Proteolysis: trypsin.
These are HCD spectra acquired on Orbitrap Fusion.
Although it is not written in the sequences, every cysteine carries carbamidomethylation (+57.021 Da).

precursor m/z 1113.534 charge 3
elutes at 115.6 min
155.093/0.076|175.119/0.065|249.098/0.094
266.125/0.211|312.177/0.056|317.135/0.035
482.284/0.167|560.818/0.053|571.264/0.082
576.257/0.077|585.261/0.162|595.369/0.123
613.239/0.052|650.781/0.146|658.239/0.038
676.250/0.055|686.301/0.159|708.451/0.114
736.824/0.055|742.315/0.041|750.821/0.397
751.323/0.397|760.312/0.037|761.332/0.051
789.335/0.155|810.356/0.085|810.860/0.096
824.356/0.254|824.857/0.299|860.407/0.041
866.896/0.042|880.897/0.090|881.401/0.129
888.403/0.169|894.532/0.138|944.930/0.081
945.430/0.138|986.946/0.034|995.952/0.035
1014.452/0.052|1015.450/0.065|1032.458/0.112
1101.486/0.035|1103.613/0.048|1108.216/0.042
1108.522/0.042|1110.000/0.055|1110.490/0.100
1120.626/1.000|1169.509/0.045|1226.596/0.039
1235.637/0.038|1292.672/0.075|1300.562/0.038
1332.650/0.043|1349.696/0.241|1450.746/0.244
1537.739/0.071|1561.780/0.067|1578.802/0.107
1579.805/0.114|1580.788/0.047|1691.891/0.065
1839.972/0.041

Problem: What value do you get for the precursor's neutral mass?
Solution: By the relation M = (m/z − 1.00728) × 3, M is 3337.580 Da.

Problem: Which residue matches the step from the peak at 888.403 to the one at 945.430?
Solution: The observed gap, 57.027, agrees with the residue mass of glycine (G), 57.021.

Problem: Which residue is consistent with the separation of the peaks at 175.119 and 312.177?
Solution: The gap comes to 137.058. The residue that fits is histidine (H), residue mass 137.059.

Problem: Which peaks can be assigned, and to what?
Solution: y1 175.119, y2 312.177, y4 482.284, y5 595.369, y6 708.451, y7 894.532, y9 1120.626, y9++ 560.818, y11 1292.672, y12 1349.696, y13 1450.746, y14 1578.802, y15 1691.891, b2 266.125, b5 676.250, b6 789.335, b7 888.403, b8 945.430, b9 1032.458, b10 1169.509, b10++ 585.261, b11 1300.562, b11++ 650.781, b12++ 686.301, b13++ 750.821, b14++ 824.356, b15++ 880.897, b16++ 944.930, y14-NH3 1561.780, b2-NH3 249.098, b5-H2O 658.239, b9-H2O 1014.452, b10-H2O++ 576.257, b13-NH3++ 742.315, b17-NH3++ 986.946, a7 860.407, b13++ M+1 751.323, b14++ M+1 824.857, b15++ M+1 881.401, b9-H2O M+1 1015.450, y14 M+1 1579.805

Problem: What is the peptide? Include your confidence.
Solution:
1. HQCSYLVGSHMAEFLQTGGDPEWLLGLHR (0.99)

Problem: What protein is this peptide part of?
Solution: Sestrin-2 (SESN2, P58004), residues 123 to 151.

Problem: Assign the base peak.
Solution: Peak m/z 1120.626 -> y9: the last 9 residues (PEWLLGLHR), charge 1+.

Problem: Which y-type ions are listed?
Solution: y1, y2, y4, y5, y6, y7, y9, y11, y12, y13, y14 and y15.